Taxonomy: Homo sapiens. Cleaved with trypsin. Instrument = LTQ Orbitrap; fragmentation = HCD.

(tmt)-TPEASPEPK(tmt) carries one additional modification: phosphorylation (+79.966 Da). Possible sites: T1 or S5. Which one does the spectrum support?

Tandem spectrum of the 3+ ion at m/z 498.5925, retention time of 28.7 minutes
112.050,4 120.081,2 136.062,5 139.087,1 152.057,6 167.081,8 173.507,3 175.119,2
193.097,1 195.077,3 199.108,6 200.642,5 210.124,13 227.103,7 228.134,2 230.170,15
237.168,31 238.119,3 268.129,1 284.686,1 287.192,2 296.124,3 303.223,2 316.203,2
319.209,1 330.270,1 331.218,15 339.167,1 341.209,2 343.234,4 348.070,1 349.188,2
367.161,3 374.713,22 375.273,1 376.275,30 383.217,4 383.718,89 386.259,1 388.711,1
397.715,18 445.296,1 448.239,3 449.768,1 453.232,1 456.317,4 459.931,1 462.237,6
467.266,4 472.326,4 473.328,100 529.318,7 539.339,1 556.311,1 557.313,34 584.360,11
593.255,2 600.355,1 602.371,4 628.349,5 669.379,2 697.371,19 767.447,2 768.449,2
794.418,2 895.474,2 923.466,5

The modification resides on S5; written in full, (tmt)-TPEAS(ph)PEPK(tmt). Ion(s) b1+ at 331.218, b3+ at 557.313 and b4+ at 628.349: match for S5, no match for T1.

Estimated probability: 0.99
Peak annotations: 199.108 internal PE-CO; 227.103 internal PE; 230.170 tag ion; 237.168 y2++; 303.223 a1+; 331.218 b1+; 341.209 y4-H2O++; 376.275 y1+; 473.328 y2+; 529.318 a3+; 557.313 b3+; 584.360 y3-H2O+; 600.355 a4+; 602.371 y3+; 628.349 b4+; 697.371 b5-H3PO4+; 768.449 y5-H3PO4+; 794.418 b6-H3PO4+; 923.466 b7-H3PO4+